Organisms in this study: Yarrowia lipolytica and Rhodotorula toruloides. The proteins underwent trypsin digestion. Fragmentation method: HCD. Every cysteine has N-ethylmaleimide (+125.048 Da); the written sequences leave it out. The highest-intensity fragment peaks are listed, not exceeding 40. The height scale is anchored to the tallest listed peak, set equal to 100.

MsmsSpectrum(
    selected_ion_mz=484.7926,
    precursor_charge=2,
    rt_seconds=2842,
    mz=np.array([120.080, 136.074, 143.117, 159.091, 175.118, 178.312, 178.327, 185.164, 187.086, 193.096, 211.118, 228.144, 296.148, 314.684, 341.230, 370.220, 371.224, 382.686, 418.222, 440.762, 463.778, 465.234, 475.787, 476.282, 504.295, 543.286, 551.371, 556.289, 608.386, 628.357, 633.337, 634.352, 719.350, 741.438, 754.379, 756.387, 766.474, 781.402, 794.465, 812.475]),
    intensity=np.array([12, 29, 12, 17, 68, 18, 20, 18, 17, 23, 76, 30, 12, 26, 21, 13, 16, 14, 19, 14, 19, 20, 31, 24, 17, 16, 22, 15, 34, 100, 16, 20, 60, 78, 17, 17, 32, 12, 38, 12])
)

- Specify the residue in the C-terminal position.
  The residue is arginine (R).

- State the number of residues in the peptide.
  Its length is 8 residues.

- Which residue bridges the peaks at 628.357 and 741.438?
  Taking the difference yields 113.081, in agreement with leucine or isoleucine (L/I), residue mass 113.084.

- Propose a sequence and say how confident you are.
  ARLPLGWR [highly likely]

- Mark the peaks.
  159.091: imm(W)
175.118: y1
211.118: b2-NH3
228.144: b2
314.684: y5++
341.230: b3
371.224: y6++
418.222: y3
440.762: y7-NH3++
475.787: precursor-H2O++
476.282: precursor-NH3++
551.371: b5
608.386: b6
628.357: y5
741.438: y6
766.474: a7
794.465: b7

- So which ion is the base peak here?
  The signal at m/z 628.357 corresponds to y5, namely the last 5 residues (PLGWR), charge 1+.

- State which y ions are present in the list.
  y1, y3, y5 and y6.

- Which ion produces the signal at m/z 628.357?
  At m/z 628.357: y5, corresponding to the last 5 residues (PLGWR), charge 1+.